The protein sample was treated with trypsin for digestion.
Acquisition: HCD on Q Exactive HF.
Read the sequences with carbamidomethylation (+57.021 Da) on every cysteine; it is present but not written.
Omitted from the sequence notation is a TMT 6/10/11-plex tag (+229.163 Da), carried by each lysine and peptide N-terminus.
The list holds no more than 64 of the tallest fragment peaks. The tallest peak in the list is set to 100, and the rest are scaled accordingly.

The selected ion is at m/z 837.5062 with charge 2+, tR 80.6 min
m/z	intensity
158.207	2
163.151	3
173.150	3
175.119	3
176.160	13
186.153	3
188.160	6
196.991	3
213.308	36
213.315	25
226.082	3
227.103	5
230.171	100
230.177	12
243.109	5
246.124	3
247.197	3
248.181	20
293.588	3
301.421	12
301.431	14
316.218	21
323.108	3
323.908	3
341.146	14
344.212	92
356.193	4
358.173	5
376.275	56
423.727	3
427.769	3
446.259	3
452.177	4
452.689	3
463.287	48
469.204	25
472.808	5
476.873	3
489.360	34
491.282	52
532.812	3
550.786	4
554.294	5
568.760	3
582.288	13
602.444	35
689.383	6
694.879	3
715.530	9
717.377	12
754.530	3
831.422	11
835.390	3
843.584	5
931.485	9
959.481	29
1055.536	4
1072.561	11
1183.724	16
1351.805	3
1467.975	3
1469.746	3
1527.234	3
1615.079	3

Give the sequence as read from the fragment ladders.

The 2+ precursor ion, m/z 837.5062, has neutral mass 1672.998 Da.

y ladder, starting at 19.018 for water plus a proton, read from the C-terminus:
y1 376.275: +357.257 = K(+229.16)
y2 489.360: +113.085 = L/I
y3 602.444: +113.084 = L/I
y4 715.530: +113.086 = L/I
y5 843.584: +128.054 = Q
y ion 1183.724: +340.140 = unidentified residues
The whole peptide (MH+) lies 490.28 above the last y ion, matching possibly F + N, after taking off the terminal +229.16

We read the b series from the N-terminus, starting from a proton (1.007):
b1 344.212: +343.205 = N with the terminal +229.16
b2 491.282: +147.070 = F
b4 717.377: +226.095 = possibly E + P
b5 831.422: +114.045 = N
b6 959.481: +128.059 = Q
b7 1072.561: +113.080 = L/I
Taking water and the last b ion from MH+ leaves 583.43 = unidentified residues

These steps get as far as NF[226.095]NQLLLK, leaving the gaps open. L is written for L/I.

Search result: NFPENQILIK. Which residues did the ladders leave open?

226.095 = PE (calculated 226.095)
Calculated mass 1672.992 Da; observed 1672.998 Da.

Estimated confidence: 0.99
Ions assigned: 230.171 is tag ion, 344.212 is b1, 376.275 is y1, 491.282 is b2, 463.287 is a2, 602.444 is y3, 489.360 is y2, 959.481 is b6, 469.204 is int PENQ, 316.218 is a1, 1183.724 is y8, 341.146 is int PEN, 582.288 is int PENQI, 717.377 is b4, 831.422 is b5, 1072.561 is b7, 715.530 is y4, 931.485 is a6, 689.383 is a4, 243.109 is int NQ, 843.584 is y5, 227.103 is int PE, 1055.536 is b7-NH3, 356.193 is int NQI